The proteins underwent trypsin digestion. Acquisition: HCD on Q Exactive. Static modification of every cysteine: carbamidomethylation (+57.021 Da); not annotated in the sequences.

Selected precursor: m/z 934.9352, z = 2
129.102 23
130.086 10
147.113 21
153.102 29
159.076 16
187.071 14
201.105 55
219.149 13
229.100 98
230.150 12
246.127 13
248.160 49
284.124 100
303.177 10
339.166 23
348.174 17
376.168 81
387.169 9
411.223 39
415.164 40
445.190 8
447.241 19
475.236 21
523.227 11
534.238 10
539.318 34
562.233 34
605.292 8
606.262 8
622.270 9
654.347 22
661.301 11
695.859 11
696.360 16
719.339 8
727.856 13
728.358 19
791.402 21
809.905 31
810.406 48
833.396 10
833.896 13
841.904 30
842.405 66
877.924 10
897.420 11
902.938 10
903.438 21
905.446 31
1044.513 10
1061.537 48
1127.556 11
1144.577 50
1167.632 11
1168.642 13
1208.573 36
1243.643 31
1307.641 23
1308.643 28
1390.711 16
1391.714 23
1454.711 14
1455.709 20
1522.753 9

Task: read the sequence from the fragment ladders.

Converting the precursor at m/z 934.9352 (2+) to neutral mass gives 1867.856 Da.

We read the y series from the C-terminus, starting from water plus a proton (19.018):
y1 147.113: +128.095 = K
y2 248.160: +101.047 = T
y3 411.223: +163.063 = Y
y4 539.318: +128.095 = K
y5 654.347: +115.029 = D
y6 791.402: +137.055 = H
y7 905.446: +114.044 = N
y? 1061.537: +156.091 = possibly R, or G + V (order not shown)
y? 1208.573: +147.036 = M(+15.99)
y? 1307.641: +99.068 = V
y? 1454.711: +147.070 = F
Last y ion to whole peptide (MH+): 414.15 = a gap, not read here

b ladder as read from the N-terminus, with a proton (1.007) as the base:
b? 187.071: +186.064 = possibly W, or A + D, or E + G (order not shown)
b? 284.124: +97.053 = P
b? 415.164: +131.040 = M
b? 562.233: +147.069 = F
b? 661.301: +99.068 = V

Together the steps give [gap 186.064]PMFVM[+15.9949][gap 156.091]NHDKYTK, with each open stretch written as its mass.

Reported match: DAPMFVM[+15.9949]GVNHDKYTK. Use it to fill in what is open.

- DA: calculated 186.064, observed 186.064
- GV: calculated 156.090, observed 156.091
The whole peptide comes to 1867.860 Da, against 1867.856 measured.

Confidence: near certain, 99%
Ions assigned:
129.102  y1-18
130.086  y1-17
147.113  y1
159.076  a2
187.071  b2
201.105  internal PM-28
229.100  internal PM
230.150  y2-18
248.160  y2
284.124  b3
376.168  internal PMF
387.169  a4
411.223  y3
415.164  b4
475.236  internal PMFV
534.238  a5
539.318  y4
562.233  b5
622.270  internal PMFVM[+15.9949]
654.347  y5
661.301  b6
695.859  y12-64^2
696.360  y12-64^2 13C
719.339  y12-17^2
727.856  y12^2
728.358  y12^2 13C
791.402  y6
809.905  y14-64^2
810.406  y14-64^2 13C
833.396  y14-17^2
833.896  y14-17^2 13C
841.904  y14^2
902.938  precursor-64^2
903.438  precursor-64^2 13C
905.446  y7
1044.513  y9-17
1061.537  y9
1144.577  y10-64
1208.573  y10
1243.643  y11-64
1307.641  y11
1308.643  y11 13C
1390.711  y12-64
1391.714  y12-64 13C
1454.711  y12
1455.709  y12 13C